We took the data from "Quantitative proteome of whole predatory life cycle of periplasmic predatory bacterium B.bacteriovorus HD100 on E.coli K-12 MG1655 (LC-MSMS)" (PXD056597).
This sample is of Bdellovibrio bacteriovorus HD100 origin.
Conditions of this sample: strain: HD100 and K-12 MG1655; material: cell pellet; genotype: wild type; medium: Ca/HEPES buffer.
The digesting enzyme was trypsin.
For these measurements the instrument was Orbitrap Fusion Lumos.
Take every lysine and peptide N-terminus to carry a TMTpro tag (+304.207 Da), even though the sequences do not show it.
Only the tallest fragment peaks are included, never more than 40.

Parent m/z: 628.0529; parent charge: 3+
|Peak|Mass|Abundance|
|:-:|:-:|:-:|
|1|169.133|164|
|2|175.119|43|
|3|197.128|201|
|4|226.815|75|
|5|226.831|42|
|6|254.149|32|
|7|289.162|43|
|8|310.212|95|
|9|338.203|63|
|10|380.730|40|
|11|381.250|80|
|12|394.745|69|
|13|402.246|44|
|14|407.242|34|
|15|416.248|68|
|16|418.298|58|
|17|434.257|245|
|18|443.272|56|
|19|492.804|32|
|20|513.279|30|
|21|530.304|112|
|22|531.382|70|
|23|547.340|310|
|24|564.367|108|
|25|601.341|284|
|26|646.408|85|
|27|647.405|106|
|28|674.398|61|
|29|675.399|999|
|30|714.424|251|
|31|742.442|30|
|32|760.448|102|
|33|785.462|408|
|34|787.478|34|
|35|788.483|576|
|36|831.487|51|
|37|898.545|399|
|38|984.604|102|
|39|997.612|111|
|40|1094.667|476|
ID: ELQIPVIALAQLNR (99%)
Modified residues: only the fixed ones
Elemental formula: C79[13C]7H149N21[15N]2O23
Calculated monoisotopic mass: 1881.1372 Da
Precursor error: -0.2 ppm
Matched intensity: 82%
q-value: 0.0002
Protein match: Replicative DNA helicase (dnaB, Q6MRN7)
Species: Bdellovibrio bacteriovorus
Precursor neutral mass: 1881.137 Da
Matched peaks: [(169.133, "internal PV-CO"), (175.119, "y1"), (197.128, "internal PV"), (289.162, "y2"), (310.212, "internal IPV"), (381.250, "internal PVIA"), (402.246, "y3"), (434.257, "b1"), (513.279, "y4-NH3"), (530.304, "y4"), (547.340, "b2"), (601.341, "y5"), (647.405, "a3"), (675.399, "b3"), (714.424, "y6"), (785.462, "y7"), (788.483, "b4"), (898.545, "y8"), (984.604, "b6"), (997.612, "y9"), (1094.667, "y10")]